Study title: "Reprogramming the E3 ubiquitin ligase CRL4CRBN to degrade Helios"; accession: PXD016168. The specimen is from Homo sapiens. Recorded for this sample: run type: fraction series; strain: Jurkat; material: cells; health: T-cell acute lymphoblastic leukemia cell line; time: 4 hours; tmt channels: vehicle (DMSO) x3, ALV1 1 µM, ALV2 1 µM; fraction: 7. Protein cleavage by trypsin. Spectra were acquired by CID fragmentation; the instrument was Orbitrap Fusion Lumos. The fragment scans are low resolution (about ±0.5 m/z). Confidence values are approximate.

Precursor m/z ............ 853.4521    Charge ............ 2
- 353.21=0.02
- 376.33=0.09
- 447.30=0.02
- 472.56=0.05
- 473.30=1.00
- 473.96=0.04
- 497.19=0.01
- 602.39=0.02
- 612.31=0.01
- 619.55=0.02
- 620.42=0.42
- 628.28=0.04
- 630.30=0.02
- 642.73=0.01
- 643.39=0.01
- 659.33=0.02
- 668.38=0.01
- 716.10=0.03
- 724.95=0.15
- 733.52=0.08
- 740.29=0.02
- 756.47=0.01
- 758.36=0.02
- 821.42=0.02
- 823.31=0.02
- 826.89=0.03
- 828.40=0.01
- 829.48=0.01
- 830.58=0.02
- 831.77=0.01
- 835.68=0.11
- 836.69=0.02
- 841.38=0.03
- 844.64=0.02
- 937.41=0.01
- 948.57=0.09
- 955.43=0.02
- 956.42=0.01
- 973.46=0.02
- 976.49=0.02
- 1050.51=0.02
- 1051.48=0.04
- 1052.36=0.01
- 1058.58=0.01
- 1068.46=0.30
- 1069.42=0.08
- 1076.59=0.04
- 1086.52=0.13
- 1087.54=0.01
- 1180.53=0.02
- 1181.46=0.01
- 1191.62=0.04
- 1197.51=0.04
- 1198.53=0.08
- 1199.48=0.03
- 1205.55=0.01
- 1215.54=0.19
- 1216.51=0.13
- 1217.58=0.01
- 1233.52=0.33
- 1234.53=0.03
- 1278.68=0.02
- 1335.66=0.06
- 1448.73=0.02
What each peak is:
* 376.33 = y1 +K[TMT6plex]
* 473.30 = y2 +P
* 620.42 = y3 +F
* 733.52 = y4 +L
* 948.57 = y6 +TN
* 1076.59 = y7 +Q
* 1191.62 = y8 +D
* 1278.68 = y9 +S
* 1335.66 = y10 +G
* 724.95 = y11^2+ +L
* 630.30 = b6
* 758.36 = b7 +Q
* 973.46 = b9 +TN
* 1086.52 = b10 +L
* 1233.52 = b11 +F
* 602.39 = y3-18
* 659.33 = y10-18^2+
* 740.29 = b7-18
* 841.38 = b8-18
* 955.43 = b9-18
* 1068.46 = b10-18
* 1215.54 = b11-18
* 844.64 = precursor-18^2+
* 1087.54 = b10 isotope
* 1234.53 = b11 isotope
Rank 1: EQLGSDQTNLFPK[TMT6plex]
ID confidence: 99%
Modifications: a TMT 6/10/11-plex tag on K13
Elemental formula: C72[13C]4H121N18[15N]O25
Calculated mass: 1704.8886 Da
Precursor error: +0.6 ppm
Intensity explained: 74%
Cleavages seen: 10 of 12
Taxon: Homo sapiens
Measured neutral mass: 1704.890 Da
Order not shown by the fragments: E1-Q2, T8-N9